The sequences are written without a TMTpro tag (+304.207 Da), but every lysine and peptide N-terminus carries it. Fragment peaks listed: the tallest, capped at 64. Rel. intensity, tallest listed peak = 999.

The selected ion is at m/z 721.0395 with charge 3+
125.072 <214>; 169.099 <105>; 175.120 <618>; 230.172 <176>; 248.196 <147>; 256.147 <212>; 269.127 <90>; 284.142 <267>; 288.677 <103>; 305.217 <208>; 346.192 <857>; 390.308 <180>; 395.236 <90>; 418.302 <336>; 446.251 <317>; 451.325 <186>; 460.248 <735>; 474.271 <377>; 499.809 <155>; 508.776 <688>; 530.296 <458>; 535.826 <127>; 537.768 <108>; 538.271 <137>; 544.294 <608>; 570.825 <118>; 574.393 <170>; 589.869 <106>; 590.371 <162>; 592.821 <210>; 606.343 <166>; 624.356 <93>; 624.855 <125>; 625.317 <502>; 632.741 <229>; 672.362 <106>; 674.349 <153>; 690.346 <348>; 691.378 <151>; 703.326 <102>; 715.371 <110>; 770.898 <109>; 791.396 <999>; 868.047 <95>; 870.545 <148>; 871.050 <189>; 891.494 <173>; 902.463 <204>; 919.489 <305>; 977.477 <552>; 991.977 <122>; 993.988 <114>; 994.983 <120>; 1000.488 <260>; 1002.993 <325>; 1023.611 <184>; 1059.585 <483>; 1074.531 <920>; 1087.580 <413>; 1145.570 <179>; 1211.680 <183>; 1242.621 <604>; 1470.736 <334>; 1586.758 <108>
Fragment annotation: y1 +R 175.120, y4 +GIE 474.271, y6 +SE 690.346, y7 +T 791.396, y8 +W 977.477, y9 +P 1074.531, y9²⁺ 537.768, y10 +A 1145.570, y11 +P 1242.621, y13 +VE 1470.736, b2²⁺ +RD 288.677, b3 +D 691.378, b3²⁺ 346.192, b5 +VE 919.489, b5²⁺ 460.248, b6²⁺ +P 508.776, b7 +A 1087.580, b7²⁺ 544.294, b8²⁺ +P 592.821, b3-NH3 674.349, b5-NH3 902.463, b11-H2O²⁺ 770.898, a5 891.494, a7 1059.585, p-NH3³⁺ 715.371, internal PA 169.099, internal PW-CO 256.147, internal PW 284.142, intact tag 305.217, y9²⁺ M+1 538.271
Best match: RDDVEPAPWTSEGIER (confidence 99%)
Formula: C87[13C]7H146N24[15N]2O32
Intensity explained: 65%
Bonds covered: 10 of 15
Neutral mass: 2160.097 Da
Residues the ladder does not order: R1-D2, V4-E5, S11-E12, G13-E15

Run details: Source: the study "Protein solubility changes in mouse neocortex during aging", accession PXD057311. In terms of species, the sample is from Mus musculus. The digestion used trypsin. Measured on Orbitrap Exploris 480 (HCD).